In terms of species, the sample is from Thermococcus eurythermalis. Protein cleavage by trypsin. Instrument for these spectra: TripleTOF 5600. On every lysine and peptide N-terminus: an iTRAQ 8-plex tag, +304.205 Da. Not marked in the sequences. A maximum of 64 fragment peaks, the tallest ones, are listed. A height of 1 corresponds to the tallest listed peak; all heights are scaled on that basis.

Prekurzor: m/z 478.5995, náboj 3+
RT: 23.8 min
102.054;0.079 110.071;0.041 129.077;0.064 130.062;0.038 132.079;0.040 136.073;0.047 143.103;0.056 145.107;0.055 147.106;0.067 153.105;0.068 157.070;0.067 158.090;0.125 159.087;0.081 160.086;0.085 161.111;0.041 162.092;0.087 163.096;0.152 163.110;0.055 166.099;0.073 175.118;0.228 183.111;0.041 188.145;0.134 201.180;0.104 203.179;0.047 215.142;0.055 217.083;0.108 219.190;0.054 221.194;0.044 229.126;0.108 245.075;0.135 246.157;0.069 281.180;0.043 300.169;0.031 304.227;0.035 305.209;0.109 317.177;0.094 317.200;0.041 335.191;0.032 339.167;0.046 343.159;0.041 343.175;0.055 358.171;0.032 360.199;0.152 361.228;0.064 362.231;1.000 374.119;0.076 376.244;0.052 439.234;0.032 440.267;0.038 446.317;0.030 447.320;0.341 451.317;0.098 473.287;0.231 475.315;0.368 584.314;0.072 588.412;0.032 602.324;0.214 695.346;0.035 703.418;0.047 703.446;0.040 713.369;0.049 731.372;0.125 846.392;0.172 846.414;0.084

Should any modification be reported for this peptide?
None.

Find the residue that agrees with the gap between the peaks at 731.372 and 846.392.
Taking the difference yields 115.020, in agreement with aspartate (D), residue mass 115.027.

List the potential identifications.
GIIDEELNAR
Probability: 0.99

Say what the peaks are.
imm. E 102.054 | y1-NH3 158.090 | y1 175.118 | internal DE-CO 217.083 | y2-NH3 229.126 | internal DE 245.075 | y2 246.157 | y3-NH3 343.175 | y3 360.199 | b1 362.231 | internal DEE 374.119 | a2 447.320 | y4 473.287 | b2 475.315 | y5-H2O 584.314 | b3 588.412 | y5 602.324 | b4 703.418 | y6-H2O 713.369 | y6 731.372 | y7 846.392

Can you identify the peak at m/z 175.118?
m/z 175.118 corresponds to y1, i.e. the last residue (R), charge 1+.

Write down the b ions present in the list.
b1, b2, b3 and b4.